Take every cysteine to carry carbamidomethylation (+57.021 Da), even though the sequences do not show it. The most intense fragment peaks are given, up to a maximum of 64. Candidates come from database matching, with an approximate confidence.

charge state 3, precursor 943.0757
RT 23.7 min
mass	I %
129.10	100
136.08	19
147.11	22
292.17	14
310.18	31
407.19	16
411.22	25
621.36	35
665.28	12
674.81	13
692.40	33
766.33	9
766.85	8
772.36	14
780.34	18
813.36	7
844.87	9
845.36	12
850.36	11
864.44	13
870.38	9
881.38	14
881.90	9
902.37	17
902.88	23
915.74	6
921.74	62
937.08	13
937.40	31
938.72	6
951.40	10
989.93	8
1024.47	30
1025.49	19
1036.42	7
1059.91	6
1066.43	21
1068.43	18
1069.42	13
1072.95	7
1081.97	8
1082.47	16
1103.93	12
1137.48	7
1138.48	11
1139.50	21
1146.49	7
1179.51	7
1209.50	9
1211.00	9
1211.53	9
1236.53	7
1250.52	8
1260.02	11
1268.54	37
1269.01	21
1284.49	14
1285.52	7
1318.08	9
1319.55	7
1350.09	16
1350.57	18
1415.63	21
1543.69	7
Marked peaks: 129.10 y1-H2O; 921.74 parent-CH4SO 3+; 1268.54 y11; 621.36 y5; 692.40 y6; 937.40 parent-NH3 3+; 310.18 y2; 1024.47 y9; 411.22 y3; 902.88 b15 2+ iso1; 147.11 y1; 1139.50 y10; 1415.63 y12; 1066.43 b9; 136.08 immonium Y; 780.34 b13 2+; 902.37 b15 2+; 1082.47 y19 2+ iso1; 1350.09 y23 2+; 407.19 b3; 772.36 y13 2+; 881.38 y15 2+; 1284.49 b11; 292.17 b2; 937.08 parent-H2O 3+; 864.44 y8; 1103.93 b19 2+; 665.28 b5; 1260.02 y22-NH3 2+; 850.36 b7; 951.40 b8; 844.87 b14 2+; 1211.00 y21 2+; 1250.52 y11-H2O; 1081.97 y19 2+; 1543.69 y13; 1137.48 b10; 1072.95 y19-H2O 2+; 1146.49 y20 2+; 1059.91 b18-NH3 2+
Best match: KYDEEGQTDAM(+15.99)KFEDCGDAPLTYK
ID confidence: confident, 99%
PTMs: oxidation on M11
Chemical formula: C120H179N29O46S2
Monoisotopic mass: 2826.2000 Da
Explained intensity: 76%
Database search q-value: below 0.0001
Measured neutral mass: 2826.205 Da
Residues whose order the peaks leave open: G6-Q7, G17-D18, P20-L21

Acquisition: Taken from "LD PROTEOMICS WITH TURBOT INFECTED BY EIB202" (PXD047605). The specimen is from Scophthalmus maximus. Recorded for this sample: material: liver lipid droplets; time: 48 hours post-injection; treatment: PBS injection (control). The enzyme used for digestion was trypsin. The fragmentation method was HCD, and the measurements were made on Q Exactive HF.